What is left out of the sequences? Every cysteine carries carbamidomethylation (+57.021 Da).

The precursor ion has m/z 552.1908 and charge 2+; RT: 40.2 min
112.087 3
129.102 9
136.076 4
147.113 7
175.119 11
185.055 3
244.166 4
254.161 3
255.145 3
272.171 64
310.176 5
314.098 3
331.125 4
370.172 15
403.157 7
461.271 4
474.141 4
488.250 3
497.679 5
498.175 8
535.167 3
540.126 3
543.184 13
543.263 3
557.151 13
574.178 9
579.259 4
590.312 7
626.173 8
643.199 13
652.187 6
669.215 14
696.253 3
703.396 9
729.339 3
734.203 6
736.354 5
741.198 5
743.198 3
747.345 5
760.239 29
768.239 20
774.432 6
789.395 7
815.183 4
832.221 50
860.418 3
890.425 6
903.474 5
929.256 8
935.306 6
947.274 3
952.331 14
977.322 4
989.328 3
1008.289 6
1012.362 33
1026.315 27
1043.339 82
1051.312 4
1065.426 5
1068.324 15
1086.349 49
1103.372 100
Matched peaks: none made
Sequence: not identified
Measured neutral mass: 1102.367 Da

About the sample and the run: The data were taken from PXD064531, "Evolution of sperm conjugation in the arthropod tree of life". Spermatostyles microdissected from seminal vesicles, sperm removed, solubilised in Laemmli buffer, separated by SDS-PAGE into 4 slices, in-gel trypsin digestion; nanoLC C18 90 min gradient on Orbitrap Fusion Lumos, data-dependent top-20 CID MS/MS. Recorded for this sample: organism: Cuerna striata; material: spermatostyles (pooled from several males); extract: SDS-PAGE gel slice, in-gel tryptic digest; fraction: gel slice 3. The protease used was trypsin. Instrument: Orbitrap Fusion Lumos.